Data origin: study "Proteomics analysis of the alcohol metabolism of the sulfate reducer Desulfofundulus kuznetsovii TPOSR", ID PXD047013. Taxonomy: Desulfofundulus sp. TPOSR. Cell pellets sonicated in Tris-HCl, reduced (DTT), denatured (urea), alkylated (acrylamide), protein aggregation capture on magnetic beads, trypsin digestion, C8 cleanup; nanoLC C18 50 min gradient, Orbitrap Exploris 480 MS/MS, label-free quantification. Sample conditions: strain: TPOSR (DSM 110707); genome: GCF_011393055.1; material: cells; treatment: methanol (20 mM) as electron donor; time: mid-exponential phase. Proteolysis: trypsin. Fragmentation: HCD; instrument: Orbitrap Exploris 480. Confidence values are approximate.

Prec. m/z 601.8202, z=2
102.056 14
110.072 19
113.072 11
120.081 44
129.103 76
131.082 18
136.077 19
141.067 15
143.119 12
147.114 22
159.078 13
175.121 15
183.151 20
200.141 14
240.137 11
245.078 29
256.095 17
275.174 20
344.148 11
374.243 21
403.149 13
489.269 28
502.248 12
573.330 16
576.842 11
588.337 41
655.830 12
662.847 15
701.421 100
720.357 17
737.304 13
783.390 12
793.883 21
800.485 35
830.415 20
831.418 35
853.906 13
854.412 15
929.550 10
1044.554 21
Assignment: GTDEVLVDVGAK
Confidence in the match: 99%
Molecular formula: C51H87N13O20; Calculated mass: 1201.6190 Da; Mass error: +5.7 ppm; Matched intensity: 58%; Bonds covered: 8 of 11; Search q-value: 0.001; Precursor neutral mass: 1201.626 Da; Peptide ends: one end was not made by the enzyme; Order not shown by the fragments: G1-T2, D3-E4, G10-A11
Ion assignments:
102.056 14 immonium E
110.072 19 ?
113.072 11 ?
120.081 44 ?
129.103 76 y1-H2O
131.082 18 a2
136.077 19 ?
141.067 15 b2-H2O
143.119 12 ?
147.114 22 y1
159.078 13 b2
175.121 15 ?
183.151 20 ?
200.141 14 y2-H2O
240.137 11 ?
245.078 29 internal DE
256.095 17 b3-H2O
275.174 20 y3
344.148 11 internal DEV
374.243 21 y4
403.149 13 b4
489.269 28 y5
502.248 12 ?
573.330 16 ?
576.842 11 ?
588.337 41 y6
655.830 12 ?
662.847 15 ?
701.421 100 y7
720.357 17 ?
737.304 13 ?
783.390 12 ?
793.883 21 ?
800.485 35 y8
830.415 20 ?
831.418 35 ?
853.906 13 ?
854.412 15 ?
929.550 10 ?
1044.554 21 y10